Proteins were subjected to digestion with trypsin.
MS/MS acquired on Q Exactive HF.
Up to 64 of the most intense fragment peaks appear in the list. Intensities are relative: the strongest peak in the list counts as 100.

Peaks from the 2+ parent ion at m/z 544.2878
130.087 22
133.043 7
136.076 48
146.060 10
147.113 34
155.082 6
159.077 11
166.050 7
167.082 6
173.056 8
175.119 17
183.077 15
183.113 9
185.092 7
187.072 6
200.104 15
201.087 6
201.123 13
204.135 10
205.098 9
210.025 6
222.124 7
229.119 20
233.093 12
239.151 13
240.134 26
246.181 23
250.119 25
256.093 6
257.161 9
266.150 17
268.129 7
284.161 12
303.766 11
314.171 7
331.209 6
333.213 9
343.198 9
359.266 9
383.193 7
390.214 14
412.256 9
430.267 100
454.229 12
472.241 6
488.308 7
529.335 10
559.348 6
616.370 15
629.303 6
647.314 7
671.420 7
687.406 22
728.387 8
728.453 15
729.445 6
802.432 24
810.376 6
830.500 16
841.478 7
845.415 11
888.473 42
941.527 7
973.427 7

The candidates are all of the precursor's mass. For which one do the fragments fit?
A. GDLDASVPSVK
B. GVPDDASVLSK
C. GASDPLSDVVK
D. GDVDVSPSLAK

Option A, GDLDASVPSVK.

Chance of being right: 99%
Peak assignments:
y4	430.27
y1	147.11
y8	802.43
y2	246.18
y1-NH3	130.09
y7	687.41
int. SVP-H2O	266.15
y6	616.37
int. SVP	284.16
y5	529.34
y3	333.21
y4-H2O	412.26
b2	173.06
b3-H2O	268.13
Another precursor seems to contribute: KQSALAELVK (2+), giving b2 257.16, y3 359.27, y4 488.31, y5 559.35, y8 830.50, b8 841.48